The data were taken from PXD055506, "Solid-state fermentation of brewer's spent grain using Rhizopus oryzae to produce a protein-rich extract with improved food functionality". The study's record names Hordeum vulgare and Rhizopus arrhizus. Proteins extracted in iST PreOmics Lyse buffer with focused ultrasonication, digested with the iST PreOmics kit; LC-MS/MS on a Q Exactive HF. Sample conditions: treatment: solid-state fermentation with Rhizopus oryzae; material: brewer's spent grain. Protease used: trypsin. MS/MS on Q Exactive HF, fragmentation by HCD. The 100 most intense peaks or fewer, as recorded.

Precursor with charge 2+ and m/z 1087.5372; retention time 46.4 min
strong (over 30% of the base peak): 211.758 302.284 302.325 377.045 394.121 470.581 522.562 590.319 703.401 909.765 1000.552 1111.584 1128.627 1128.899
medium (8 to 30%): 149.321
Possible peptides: {"YDDSVGYFVQPTVIVTQDK": 0.90}
Modified residues: none
Calculated monoisotopic mass: 2173.0579 Da
Bond coverage: 5 of 18
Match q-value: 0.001
Observed mass: 2173.060 Da
Stretches of unproven order: Y1-D3, S4-V9, P11-V13, V15-K19
Assignments: [(394.121, "b3"), (590.319, "y5"), (703.401, "y6"), (1000.552, "y9"), (1111.584, "y10-NH3"), (1128.627, "y10")]